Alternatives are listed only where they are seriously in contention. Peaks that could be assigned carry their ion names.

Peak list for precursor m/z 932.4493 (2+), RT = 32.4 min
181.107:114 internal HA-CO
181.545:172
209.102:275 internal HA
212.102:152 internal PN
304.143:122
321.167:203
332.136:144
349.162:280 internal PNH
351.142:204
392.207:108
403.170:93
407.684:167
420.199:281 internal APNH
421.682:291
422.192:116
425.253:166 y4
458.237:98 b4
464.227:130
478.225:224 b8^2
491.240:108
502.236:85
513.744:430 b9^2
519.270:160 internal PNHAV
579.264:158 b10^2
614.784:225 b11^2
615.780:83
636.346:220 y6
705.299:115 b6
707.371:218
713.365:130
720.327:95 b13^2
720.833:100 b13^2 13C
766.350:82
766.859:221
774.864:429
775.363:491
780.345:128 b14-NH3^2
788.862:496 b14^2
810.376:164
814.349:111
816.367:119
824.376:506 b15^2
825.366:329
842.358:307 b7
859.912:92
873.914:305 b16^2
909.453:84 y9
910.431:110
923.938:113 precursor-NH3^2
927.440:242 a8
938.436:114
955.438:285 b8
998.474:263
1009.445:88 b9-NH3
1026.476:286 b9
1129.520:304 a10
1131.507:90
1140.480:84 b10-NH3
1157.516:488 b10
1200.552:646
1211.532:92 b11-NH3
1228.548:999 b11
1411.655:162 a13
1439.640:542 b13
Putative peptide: TEARSC(cam)HLAMAPNHAVV
Assignment confidence: very high
Modifications: carbamidomethylation on C6; Monoisotopic mass: 1862.8880 Da; Precursor mass error: -2.1 ppm; Share of listed intensity explained: 60%; Bonds covered: 11 of 16; Neutral mass: 1862.884 Da; Order not fixed by the main ion series: T1-R4, S5-C6, P12-N13

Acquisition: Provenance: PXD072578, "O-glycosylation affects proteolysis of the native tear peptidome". Source organism: Homo sapiens. Sample details: material: tear fluid; extract: endogenous peptides (10 kDa filtrate). Peptides analyzed as is, no protease digest. Recorded with HCD fragmentation (instrument: Orbitrap Eclipse).